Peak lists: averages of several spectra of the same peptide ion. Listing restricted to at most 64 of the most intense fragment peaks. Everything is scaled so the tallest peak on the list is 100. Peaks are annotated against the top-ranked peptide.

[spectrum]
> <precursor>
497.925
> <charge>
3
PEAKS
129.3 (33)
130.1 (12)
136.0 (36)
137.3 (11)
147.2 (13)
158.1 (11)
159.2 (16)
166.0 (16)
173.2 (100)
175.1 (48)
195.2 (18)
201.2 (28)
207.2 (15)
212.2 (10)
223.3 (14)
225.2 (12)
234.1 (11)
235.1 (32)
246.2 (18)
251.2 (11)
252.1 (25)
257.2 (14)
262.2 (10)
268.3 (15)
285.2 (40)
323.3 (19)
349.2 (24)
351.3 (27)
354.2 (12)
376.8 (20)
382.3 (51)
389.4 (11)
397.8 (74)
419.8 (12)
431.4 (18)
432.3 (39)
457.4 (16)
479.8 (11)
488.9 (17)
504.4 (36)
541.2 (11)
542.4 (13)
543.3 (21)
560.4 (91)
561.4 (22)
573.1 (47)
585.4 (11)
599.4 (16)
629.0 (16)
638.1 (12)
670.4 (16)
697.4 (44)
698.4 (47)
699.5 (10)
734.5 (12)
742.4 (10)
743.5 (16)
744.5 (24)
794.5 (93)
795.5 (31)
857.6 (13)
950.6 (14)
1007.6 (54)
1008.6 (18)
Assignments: {"175.1": "y_1 +R", "246.2": "y_2 +A", "432.3": "y_3 +W", "560.4": "y_4 +Q", "697.4": "y_5 +H", "794.5": "y_6 +P", "397.8": "y_6^2", "950.6": "y_8 +GV", "1007.6": "y_9 +G", "504.4": "y_9^2", "573.1": "y_10^2 +H", "382.3": "y_10^3", "201.2": "b_2 +SL", "542.4": "b_5 +FHG", "599.4": "b_6 +G", "698.4": "b_7 +V", "158.1": "y_1-NH3", "543.3": "y_4-NH3", "173.2": "a_2", "389.4": "b_8-H2O^2 or y_6-NH3^2", "159.2": "immonium W", "561.4": "y_4 iso1", "699.5": "b_7 iso1", "795.5": "y_6 iso1", "1008.6": "y_9 iso1"}
Candidate: SLFHGGVPHQWAR
Est. probability: 99%
Formula: C69H98N22O16; Intensity explained: 59%; Bond coverage: 11 of 12; Order not fixed by the main ion series: S1-L2

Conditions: Sample species: Zea mays. Fragmentation was done with HCD. Low-resolution MS/MS; allow 0.5 m/z on fragment masses.